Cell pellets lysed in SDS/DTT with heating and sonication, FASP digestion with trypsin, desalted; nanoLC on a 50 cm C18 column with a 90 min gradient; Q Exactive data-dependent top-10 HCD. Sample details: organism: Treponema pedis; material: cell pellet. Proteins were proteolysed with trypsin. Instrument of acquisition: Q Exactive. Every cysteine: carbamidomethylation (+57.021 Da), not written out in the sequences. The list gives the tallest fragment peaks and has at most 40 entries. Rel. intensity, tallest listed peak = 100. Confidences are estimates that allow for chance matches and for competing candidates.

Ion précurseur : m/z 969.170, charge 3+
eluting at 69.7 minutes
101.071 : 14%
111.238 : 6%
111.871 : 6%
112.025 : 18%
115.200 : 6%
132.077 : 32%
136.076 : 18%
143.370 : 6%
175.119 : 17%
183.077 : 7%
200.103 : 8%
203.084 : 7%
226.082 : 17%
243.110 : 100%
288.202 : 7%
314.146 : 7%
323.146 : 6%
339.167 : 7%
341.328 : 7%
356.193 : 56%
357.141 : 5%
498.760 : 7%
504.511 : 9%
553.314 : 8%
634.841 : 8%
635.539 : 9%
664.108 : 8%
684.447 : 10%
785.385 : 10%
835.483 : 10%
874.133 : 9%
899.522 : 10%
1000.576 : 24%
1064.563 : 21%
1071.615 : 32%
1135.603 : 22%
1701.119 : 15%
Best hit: NQILTQSGTAMLAQANQATQSVM[Oxidation]TLLR (prob. 0.90)
Chemical formula: C120H209N37O42S2 | Explained intensity: 61% | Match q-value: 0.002 | Neutral mass: 2904.488 Da
Peaks accounted for:
101.07: immonium Q
175.12: y1
200.10: internal AQ
203.08: internal AM
226.08: b2-NH3
243.11: b2
288.20: y2
314.15: internal QAN
339.17: b3-NH3
356.19: b3
835.48: y7
1000.58: y9-CH4SO
1064.56: y9
1071.62: y10-CH4SO
1135.60: y10